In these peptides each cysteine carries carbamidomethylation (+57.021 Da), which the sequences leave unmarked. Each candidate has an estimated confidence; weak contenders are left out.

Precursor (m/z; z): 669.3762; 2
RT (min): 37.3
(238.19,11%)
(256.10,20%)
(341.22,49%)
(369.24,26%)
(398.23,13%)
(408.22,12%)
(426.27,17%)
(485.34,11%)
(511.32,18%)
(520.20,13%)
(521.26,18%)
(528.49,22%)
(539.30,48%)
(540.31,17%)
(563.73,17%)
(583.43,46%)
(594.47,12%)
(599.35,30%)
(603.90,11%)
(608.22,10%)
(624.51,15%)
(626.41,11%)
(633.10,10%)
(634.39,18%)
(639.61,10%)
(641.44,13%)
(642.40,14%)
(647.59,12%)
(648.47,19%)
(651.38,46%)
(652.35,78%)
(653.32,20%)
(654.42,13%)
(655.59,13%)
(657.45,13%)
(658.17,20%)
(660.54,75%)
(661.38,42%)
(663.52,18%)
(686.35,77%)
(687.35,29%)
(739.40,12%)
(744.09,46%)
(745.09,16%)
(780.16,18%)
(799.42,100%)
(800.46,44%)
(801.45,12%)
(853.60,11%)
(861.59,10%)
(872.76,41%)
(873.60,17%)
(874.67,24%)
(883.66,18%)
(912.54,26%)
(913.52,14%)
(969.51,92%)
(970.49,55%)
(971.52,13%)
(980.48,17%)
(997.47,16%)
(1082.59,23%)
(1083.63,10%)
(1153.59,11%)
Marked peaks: 341.22 [y3+], 398.23 [y4+], 599.35 [y6+], 686.35 [y7+], 799.42 [y8+], 912.54 [y9+], 969.51 [y10+], 1082.59 [y11+], 1153.59 [y12+], 256.10 [b3+], 369.24 [b4+], 426.27 [b5+], 539.30 [b6+], 652.35 [b7+], 739.40 [b8+], 853.60 [b9+], 997.47 [b11+], 238.19 [b3-H2O+], 408.22 [b5-H2O+], 521.26 [b6-H2O+], 634.39 [b7-H2O+], 980.48 [b11-NH3+], 511.32 [a6+], 485.34 [y5+ or y10++], 660.54 [precursor-H2O++], 540.31 [b6+ iso1], 653.32 [b7+ iso1], 687.35 [y7+ iso1], 800.46 [y8+ iso1], 913.52 [y9+ iso1], 970.49 [y10+ iso1], 1083.63 [y11+ iso1]
Candidate peptides:
* PSALGILSNSGPPK | 99%
Modified residues: none
Formula: C59H100N16O19
Matched intensity: 62%
Backbone bonds with an ion: 10 of 13
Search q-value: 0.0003
Precursor neutral mass: 1336.738 Da
Order not shown by the fragments: P1-S2, P12-K14

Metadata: The mass spectrometer used was Orbitrap Fusion ETD, with CID as the fragmentation method. MS2 resolution: low (0.5 m/z tolerance). The sample consists of synthetic peptides.